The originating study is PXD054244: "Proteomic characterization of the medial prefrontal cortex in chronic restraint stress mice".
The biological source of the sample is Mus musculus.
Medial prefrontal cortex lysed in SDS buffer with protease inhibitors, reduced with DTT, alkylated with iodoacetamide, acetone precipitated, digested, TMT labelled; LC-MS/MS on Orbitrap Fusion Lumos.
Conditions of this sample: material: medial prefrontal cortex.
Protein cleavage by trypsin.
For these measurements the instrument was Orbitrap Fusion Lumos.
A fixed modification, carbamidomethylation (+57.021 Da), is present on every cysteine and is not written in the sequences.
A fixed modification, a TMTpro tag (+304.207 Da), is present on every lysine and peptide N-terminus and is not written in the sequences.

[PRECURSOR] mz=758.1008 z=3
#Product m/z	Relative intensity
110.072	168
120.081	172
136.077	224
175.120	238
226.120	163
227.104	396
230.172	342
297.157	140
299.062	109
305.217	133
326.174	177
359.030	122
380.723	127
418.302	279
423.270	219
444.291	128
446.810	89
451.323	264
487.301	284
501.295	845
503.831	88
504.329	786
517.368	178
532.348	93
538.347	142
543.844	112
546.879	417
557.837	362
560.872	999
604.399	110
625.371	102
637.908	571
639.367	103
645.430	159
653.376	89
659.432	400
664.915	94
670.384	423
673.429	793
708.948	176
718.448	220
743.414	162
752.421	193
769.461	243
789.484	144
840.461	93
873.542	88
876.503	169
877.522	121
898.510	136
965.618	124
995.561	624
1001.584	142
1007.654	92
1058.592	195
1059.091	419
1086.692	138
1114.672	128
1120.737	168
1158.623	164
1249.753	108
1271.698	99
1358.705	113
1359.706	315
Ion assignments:
  175.120 y1 +R
  444.291 y4 +VLG
  670.384 y6 +PE
  769.461 y7 +V
  898.510 y8 +E
  995.561 y9 +P
  1158.623 y10 +Y
  1271.698 y11 +L
  380.723 b4 2+
  1001.584 b6 +IQ
  501.295 b6 2+
  1114.672 b7 +L
  557.837 b7 2+
  639.367 b8 2+ +Y
  752.421 b10 2+ +PE
  743.414 b4-NH3
  326.174 int(PEV)
  136.077 imm. Y
  305.217 intact tag
Matches:
1. RGQNIQLYPEVPEVLGR | 99%
Modifications: only the fixed ones
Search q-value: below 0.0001
From protein: Magnesium-dependent phosphatase 1 (Mdp1, Q9D967)
Observed mass: 2271.281 Da